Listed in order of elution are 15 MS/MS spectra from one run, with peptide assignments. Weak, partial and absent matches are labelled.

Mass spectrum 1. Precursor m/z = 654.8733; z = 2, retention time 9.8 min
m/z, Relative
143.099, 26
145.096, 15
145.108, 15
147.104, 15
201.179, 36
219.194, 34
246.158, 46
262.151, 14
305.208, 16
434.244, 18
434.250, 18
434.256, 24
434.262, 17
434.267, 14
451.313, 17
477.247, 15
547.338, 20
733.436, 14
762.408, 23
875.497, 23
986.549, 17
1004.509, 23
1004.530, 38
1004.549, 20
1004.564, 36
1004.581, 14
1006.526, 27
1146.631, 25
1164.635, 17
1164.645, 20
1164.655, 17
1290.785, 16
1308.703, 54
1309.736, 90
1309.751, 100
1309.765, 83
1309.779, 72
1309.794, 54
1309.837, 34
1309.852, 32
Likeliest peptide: (+304.21)-EISVVSGTGR
Conf.: 90%
Chemical formula: C48[13C]7H97N16[15N]O19
Assigned peaks: 434.256 = b1, 762.408 = y8, 875.497 = y9, 547.338 = b2, 477.247 = y5, 733.436 = b4

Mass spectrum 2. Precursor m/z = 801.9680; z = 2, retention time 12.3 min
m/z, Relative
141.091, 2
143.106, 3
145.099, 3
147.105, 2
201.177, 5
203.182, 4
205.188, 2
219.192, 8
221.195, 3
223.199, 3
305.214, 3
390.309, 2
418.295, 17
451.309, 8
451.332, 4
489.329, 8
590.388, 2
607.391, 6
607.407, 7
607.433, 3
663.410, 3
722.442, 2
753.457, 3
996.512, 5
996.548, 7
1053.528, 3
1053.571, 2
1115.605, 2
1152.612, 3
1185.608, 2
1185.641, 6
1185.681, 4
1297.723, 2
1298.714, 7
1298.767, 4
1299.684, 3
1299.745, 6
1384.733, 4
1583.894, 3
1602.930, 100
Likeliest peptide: (+304.21)-IATYQDGVK(+304.21)
Conf.: 99%
Chemical formula: C58[13C]14H119N17[15N]2O21
Assigned peaks: 1602.930 = parent, 418.295 = b1, 489.329 = b2, 607.407 = y3, 996.548 = b6, 1185.641 = y8, 753.457 = b4, 305.214 = whole tag, 1152.612 = b8, 590.388 = b3, 1053.571 = b7, 722.442 = y4, 390.309 = a1

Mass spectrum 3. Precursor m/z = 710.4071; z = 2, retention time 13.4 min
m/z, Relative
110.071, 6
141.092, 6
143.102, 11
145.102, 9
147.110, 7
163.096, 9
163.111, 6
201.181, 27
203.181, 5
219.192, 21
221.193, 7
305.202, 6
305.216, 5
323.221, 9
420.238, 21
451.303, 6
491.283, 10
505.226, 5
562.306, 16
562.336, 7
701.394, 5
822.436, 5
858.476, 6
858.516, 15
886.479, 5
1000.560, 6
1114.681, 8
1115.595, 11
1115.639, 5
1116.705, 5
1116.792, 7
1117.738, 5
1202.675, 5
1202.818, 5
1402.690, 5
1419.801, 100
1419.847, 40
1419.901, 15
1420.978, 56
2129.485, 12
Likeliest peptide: (+304.21)-DAAPYFK(+304.21)
Conf.: 90%
Chemical formula: C53[13C]14H102N14[15N]2O17
Assigned peaks: 420.238 = b1, 562.306 = b3, 858.516 = y4, 491.283 = b2, 1000.560 = y6, 701.394 = parent-18(2+), 822.436 = b5, 305.216 = whole tag

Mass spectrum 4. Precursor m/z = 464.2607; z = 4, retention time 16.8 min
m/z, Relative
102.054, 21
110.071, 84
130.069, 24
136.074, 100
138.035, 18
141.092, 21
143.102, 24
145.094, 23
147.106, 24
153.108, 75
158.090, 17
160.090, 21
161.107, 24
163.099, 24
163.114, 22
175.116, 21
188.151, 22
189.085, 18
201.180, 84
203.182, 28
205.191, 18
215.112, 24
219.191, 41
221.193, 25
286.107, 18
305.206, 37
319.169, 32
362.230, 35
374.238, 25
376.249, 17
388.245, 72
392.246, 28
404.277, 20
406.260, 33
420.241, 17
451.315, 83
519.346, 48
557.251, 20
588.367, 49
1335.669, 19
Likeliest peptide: (+304.21)-TLAESSELMHK(+304.21)
Conf.: 90%
Chemical formula: C66[13C]14H136N20[15N]2O25S
Assigned peaks: 110.071 = immonium H, 451.315 = y1, 588.367 = y2, 519.346 = b2, 406.260 = b1, 102.054 = immonium E, 1335.669 = y9

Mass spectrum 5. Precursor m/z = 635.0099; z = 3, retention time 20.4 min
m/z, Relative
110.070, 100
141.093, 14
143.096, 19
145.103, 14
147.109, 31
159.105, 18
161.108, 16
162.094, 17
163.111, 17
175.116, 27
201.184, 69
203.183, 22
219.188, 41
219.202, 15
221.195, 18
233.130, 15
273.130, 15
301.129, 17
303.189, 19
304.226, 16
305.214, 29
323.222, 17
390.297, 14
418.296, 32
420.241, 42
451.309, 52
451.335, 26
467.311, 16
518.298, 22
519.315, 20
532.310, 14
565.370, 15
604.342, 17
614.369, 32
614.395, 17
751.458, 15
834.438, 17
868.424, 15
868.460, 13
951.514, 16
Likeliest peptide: (+304.21)-DVHENQIQFALER
Conf.: 90%
Chemical formula: C76[13C]7H131N24[15N]O26
Assigned peaks: 110.070 = immonium H, 420.241 = b1, 305.214 = whole tag, 175.116 = y1, 519.315 = b2

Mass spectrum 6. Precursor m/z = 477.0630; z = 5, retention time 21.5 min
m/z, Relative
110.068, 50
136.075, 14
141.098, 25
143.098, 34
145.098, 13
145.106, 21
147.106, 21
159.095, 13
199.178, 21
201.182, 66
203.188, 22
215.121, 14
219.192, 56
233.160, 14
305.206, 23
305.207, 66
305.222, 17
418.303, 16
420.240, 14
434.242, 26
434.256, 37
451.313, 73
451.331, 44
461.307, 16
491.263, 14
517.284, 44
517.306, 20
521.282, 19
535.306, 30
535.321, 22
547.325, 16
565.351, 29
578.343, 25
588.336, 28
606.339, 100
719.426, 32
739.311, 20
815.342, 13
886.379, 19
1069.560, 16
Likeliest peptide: (+304.21)-ETALLFDEQHSAAVNK(+304.21)
Conf.: 90%
Chemical formula: C91[13C]14H169N27[15N]2O33
Assigned peaks: 606.339 = b3, 451.313 = y1, 517.284 = b2-18, 434.256 = b1, 719.426 = b4, 535.306 = b2, 565.351 = y2, 588.336 = b3-18, 578.343 = a3

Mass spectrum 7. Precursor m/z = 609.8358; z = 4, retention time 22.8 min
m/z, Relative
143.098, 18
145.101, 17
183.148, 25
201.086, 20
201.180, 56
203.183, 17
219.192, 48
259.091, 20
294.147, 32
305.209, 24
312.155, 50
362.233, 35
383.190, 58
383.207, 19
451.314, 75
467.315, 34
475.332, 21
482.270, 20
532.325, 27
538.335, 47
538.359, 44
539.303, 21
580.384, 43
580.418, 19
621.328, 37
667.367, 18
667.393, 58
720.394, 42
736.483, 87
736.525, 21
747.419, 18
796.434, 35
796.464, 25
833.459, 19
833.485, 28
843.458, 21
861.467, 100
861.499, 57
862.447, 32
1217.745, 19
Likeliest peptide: (+304.21)-GLGTGGNPLLGEQAAEESK(+304.21)
Conf.: 90%
Chemical formula: C90[13C]14H174N28[15N]2O36
Assigned peaks: 861.467 = b7, 451.314 = y1, 667.393 = y3, 538.359 = y2, 362.233 = b1, 796.434 = y4, 305.209 = whole tag, 843.458 = b7-18, 747.419 = b6

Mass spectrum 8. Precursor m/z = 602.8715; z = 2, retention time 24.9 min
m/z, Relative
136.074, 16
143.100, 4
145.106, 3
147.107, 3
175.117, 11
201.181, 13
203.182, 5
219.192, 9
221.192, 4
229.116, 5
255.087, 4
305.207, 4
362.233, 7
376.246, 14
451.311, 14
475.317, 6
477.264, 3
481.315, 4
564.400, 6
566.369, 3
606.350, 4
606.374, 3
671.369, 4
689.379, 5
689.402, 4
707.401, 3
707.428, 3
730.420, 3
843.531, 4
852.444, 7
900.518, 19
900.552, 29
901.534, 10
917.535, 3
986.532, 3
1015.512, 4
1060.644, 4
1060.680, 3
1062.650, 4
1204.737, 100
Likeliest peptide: (+304.21)-GLMTPIIR
Conf.: 90%
Chemical formula: C47[13C]7H97N14[15N]O13S
Assigned peaks: 175.117 = y1, 362.233 = b1, 475.317 = b2, 305.207 = whole tag, 481.315 = y4-17, 606.350 = b3, 730.420 = y6, 707.401 = b4, 917.535 = b6

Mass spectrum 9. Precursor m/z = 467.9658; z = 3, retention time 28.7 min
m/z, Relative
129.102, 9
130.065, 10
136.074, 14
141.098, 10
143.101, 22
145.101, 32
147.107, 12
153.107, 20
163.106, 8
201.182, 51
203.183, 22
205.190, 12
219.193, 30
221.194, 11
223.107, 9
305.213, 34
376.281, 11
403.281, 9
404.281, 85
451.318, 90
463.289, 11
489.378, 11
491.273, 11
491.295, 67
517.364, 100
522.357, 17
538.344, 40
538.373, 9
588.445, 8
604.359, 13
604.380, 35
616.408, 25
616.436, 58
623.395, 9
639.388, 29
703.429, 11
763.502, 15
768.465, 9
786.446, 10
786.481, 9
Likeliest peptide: (+304.21)-VLVFTSK(+304.21)
Conf.: 99%
Chemical formula: C52[13C]14H112N14[15N]2O16
Assigned peaks: 517.364 = b2, 451.318 = y1, 404.281 = b1, 491.295 = y6-17(2+), 616.436 = b3, 538.344 = y2, 305.213 = whole tag, 639.388 = y3, 763.502 = b4, 489.378 = a2, 376.281 = a1, 768.465 = y4-18, 786.481 = y4, 588.445 = a3

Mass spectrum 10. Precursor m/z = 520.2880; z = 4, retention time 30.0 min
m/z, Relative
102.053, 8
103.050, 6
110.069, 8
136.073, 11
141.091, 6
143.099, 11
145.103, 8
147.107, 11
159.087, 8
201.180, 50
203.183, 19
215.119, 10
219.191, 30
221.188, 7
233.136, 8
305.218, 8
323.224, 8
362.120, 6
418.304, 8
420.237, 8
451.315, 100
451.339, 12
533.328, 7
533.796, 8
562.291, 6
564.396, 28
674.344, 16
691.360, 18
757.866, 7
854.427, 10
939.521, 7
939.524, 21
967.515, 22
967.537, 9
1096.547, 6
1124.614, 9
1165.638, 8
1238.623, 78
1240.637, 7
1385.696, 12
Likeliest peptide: (+304.21)-DRDYLVGDFEIK(+304.21)
Conf.: 99%
Chemical formula: C80[13C]14H148N22[15N]2O28
Assigned peaks: 451.315 = y1, 1238.623 = b8, 564.396 = y2, 967.515 = b5, 691.360 = b3, 674.344 = b3-17, 1385.696 = b9, 136.073 = immonium Y, 854.427 = b4, 420.237 = b1, 102.053 = immonium E, 533.796 = b6(2+), 757.866 = b10(2+), 562.291 = b7(2+)

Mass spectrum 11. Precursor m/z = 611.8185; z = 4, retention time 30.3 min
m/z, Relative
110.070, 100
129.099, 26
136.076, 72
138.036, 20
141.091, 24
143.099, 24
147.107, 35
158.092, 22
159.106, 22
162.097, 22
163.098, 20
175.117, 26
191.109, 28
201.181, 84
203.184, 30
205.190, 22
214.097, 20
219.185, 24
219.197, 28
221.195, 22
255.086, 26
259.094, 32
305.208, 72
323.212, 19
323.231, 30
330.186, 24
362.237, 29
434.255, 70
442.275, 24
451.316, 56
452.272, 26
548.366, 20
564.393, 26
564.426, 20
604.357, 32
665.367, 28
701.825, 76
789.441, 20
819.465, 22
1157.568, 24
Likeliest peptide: (+304.21)-EITGNHSDEDIYAMLK(+304.21)
Conf.: 90%
Chemical formula: C92[13C]14H170N26[15N]2O35S
Assigned peaks: 110.070 = immonium H, 701.825 = b10(2+), 136.076 = immonium Y, 434.255 = b1, 451.316 = y1, 564.393 = y2, 819.465 = b5

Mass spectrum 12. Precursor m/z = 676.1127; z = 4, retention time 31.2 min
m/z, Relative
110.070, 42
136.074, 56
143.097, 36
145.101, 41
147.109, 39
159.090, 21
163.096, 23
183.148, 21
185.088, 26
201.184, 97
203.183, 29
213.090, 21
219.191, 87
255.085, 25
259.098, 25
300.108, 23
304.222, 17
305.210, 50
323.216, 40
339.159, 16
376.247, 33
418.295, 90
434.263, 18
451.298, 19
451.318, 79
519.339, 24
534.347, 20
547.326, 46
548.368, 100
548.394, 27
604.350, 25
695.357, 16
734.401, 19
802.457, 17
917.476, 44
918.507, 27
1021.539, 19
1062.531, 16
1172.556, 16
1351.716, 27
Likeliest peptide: (+304.21)-IEGPTDPLASSTWEEVHPK(+304.21)
Conf.: 90%
Chemical formula: C107[13C]14H189N29[15N]2O38
Assigned peaks: 548.368 = y2, 418.295 = b1, 451.318 = y1, 305.210 = whole tag, 547.326 = b2, 917.476 = b6, 110.070 = immonium H, 604.350 = b3, 519.339 = a2, 159.090 = immonium W, 802.457 = b5

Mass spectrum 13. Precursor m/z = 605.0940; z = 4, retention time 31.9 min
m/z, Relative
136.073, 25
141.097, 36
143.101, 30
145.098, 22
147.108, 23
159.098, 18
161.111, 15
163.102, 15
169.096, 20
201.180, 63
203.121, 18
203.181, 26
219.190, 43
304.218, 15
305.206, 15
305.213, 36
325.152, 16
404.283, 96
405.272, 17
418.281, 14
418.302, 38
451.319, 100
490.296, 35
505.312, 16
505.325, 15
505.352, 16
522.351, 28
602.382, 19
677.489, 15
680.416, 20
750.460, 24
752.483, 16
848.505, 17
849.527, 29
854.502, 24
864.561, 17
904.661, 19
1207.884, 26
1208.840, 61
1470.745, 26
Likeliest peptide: (+304.21)-SIVYSLSPGTSVTPAMAK(+304.21)
Conf.: 60%
Assigned peaks: 451.319 = y1, 305.213 = whole tag, 522.351 = y2, 136.073 = immonium Y, 854.502 = b5, 505.325 = b2

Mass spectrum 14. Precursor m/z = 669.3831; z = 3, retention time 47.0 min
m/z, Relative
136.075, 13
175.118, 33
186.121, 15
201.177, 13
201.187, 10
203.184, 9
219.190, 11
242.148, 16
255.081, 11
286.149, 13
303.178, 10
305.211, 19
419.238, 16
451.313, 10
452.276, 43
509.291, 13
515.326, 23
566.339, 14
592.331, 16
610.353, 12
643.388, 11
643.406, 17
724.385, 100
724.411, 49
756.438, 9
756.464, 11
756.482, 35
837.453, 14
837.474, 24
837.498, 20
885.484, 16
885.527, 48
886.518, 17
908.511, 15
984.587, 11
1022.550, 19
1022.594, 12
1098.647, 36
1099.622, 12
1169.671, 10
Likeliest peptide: (+304.21)-FGTNLANVELQLVQR
Conf.: 99%
Chemical formula: C82[13C]7H148N25[15N]O26
Assigned peaks: 724.385 = b4, 885.527 = y7, 452.276 = b1, 1098.647 = y9, 175.118 = y1, 837.474 = b5, 515.326 = y4, 1022.550 = b7, 305.211 = whole tag, 242.148 = int. LQ, 592.331 = b3-18, 908.511 = b6, 286.149 = y2-17, 610.353 = b3, 643.388 = y5, 984.587 = y8, 756.464 = y6, 303.178 = y2, 1169.671 = y10

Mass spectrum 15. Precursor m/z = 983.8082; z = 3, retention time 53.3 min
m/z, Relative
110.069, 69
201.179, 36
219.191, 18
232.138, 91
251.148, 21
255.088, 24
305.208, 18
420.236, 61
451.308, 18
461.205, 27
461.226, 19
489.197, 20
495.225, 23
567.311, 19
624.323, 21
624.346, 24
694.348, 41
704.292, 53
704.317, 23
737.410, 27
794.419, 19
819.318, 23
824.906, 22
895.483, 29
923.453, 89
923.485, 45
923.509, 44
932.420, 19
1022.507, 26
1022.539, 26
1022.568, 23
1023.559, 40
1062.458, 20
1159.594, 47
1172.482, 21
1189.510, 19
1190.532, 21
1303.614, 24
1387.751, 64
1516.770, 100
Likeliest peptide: (+304.21)-DFGLGEVHLDEMIQEIDQDNDGR
Conf.: 99%
Chemical formula: C117[13C]7H193N34[15N]O46S
Assigned peaks: 1516.770 = b11, 232.138 = y2, 110.069 = immonium H, 420.236 = b1, 704.292 = y6, 1159.594 = b8, 923.485 = b6, 694.348 = b10(2+), 895.483 = a6, 461.205 = y4, 737.410 = b4, 1022.539 = b7, 819.318 = y7, 1172.482 = y10-17, 251.148 = int. HL, 624.323 = b3, 489.197 = int. LDEM, 794.419 = b5, 932.420 = y8, 1189.510 = y10, 567.311 = b2

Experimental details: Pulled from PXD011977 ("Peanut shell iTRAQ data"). Organism(s): Arachis hypogaea. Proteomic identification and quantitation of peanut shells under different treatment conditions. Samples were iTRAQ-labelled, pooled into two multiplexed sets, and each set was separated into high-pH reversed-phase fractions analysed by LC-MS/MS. The sample: run type: fraction series; material: shell; extract: high-pH reversed-phase peptide fraction; itraq channels: mixed treatment conditions. Proteolytic enzyme: trypsin. The mass spectrometer used for acquisition was TripleTOF 5600.